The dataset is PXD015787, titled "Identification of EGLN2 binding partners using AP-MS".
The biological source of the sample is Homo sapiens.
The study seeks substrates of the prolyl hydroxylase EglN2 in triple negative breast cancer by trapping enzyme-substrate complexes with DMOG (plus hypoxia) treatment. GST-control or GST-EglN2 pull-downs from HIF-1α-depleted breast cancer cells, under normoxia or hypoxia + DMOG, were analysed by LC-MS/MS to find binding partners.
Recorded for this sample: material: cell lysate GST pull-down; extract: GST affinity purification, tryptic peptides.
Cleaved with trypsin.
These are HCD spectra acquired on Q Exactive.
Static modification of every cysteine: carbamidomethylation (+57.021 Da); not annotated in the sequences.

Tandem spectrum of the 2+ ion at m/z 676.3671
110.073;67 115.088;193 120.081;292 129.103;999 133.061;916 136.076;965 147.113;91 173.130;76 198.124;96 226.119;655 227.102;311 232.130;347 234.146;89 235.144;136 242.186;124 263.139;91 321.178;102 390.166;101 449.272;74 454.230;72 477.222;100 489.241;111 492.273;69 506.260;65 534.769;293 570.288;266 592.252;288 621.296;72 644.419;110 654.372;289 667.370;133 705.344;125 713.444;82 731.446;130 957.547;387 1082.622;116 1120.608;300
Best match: LKAFLASPEYVN
Estimated probability: 0.99
Chemical formula: C64H98N14O18 | Calculated monoisotopic mass: 1350.7184 Da | Mass error: +1.0 ppm | Matched intensity: 51% | Bond coverage: 6 of 11 | Protein: Glutathione S-transferase P (GSTP1, P09211) | Observed mass: 1350.720 Da | Cleavage: one end was not made by the enzyme
Ion assignments: {"136.076": "Y immonium", "133.061": "y1", "957.547": "b9", "232.130": "y2", "227.102": "int. PE", "1120.608": "b10", "120.081": "F immonium", "235.144": "int. YV-28", "667.370": "parent-18^2", "731.446": "b7", "242.186": "b2", "644.419": "b6", "390.166": "int. PEY", "263.139": "int. YV", "713.444": "b7-18", "621.296": "y5"}